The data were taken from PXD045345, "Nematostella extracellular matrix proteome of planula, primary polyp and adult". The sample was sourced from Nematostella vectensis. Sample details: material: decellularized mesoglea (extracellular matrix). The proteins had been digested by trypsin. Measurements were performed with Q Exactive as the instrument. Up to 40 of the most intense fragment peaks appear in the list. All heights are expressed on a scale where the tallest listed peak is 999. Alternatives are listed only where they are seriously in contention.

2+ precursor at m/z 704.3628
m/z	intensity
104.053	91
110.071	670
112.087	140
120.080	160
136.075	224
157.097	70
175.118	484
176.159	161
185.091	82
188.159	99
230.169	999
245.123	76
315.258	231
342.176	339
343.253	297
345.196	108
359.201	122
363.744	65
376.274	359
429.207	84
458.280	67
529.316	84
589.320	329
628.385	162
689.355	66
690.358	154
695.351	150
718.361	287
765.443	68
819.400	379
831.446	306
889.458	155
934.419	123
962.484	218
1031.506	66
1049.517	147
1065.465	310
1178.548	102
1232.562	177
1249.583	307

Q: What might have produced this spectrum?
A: [+229.1629]-IMDQ[+0.9840]LMSPSR
Confidence: 99%

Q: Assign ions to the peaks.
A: 104.053 imm. M; 112.087 imm. R-NH3; 157.097 internal-SP-CO; 175.118 y1; 185.091 internal-SP; 230.169 cleaved tag; 245.123 y2-NH3; 315.258 a1; 342.176 y3-NH3; 343.253 b1; 359.201 y3; 429.207 y4-NH3; 589.320 b3; 690.358 y6; 695.351 precursor-H2O(2+); 718.361 b4; 819.400 y7; 831.446 b5; 934.419 y8; 962.484 b6; 1031.506 b7-H2O; 1049.517 b7; 1065.465 y9

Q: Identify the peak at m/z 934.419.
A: The ion at m/z 934.419 is y8, corresponding to the last 8 residues (DQLMSPSR), charge 1+.

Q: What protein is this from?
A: Metalloendopeptidase (NEMVEDRAFT_v1g172519, A7SNJ4), residues 15 to 24.

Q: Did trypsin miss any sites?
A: None present.